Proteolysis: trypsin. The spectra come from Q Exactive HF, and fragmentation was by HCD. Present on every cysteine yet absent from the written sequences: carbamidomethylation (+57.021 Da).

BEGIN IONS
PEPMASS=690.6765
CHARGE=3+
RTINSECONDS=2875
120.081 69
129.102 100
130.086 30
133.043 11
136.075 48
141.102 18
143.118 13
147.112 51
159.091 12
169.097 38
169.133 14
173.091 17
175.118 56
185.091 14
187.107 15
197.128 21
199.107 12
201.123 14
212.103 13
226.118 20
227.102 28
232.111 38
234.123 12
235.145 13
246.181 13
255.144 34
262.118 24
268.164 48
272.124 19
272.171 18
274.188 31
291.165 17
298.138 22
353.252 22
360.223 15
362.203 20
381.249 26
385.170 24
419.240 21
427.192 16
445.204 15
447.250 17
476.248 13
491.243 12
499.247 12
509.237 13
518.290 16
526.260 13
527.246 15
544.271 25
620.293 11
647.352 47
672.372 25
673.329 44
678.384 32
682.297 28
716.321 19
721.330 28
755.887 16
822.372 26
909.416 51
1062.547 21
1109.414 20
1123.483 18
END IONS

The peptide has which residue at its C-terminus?
Lysine (K)

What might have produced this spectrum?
{"APVIPEAPATDVSTTEEAGSK": "99%"}

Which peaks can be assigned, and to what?
| m/z | ion |
|---|---|
| 129.102 | y(1)-H2O |
| 909.416 | y(9) |
| 147.112 | y(1) |
| 268.164 | b(3) |
| 169.097 | b(2) |
| 678.384 | b(7) |
| 130.086 | y(1)-NH3 |
| 721.330 | y(7) |
| 381.249 | b(4) |
| 822.372 | y(8) |
| 385.170 | int(PATD) |
| 298.138 | int(PEA) |
| 353.252 | a(4) |
| 1062.547 | b(11) |
| 362.203 | y(4) |
| 141.102 | a(2) |
| 291.165 | y(3) |
| 173.091 | y(4)-NH3^2+ |
| 491.243 | y(5) |
| 620.293 | y(6) |

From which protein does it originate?
Transcription initiation factor TFIID subunit 7-like (Taf7l, Q9D3R9), residues 23 to 43.

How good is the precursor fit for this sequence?
The m/z should be 690.6794 in theory, so the error is -4.2 ppm.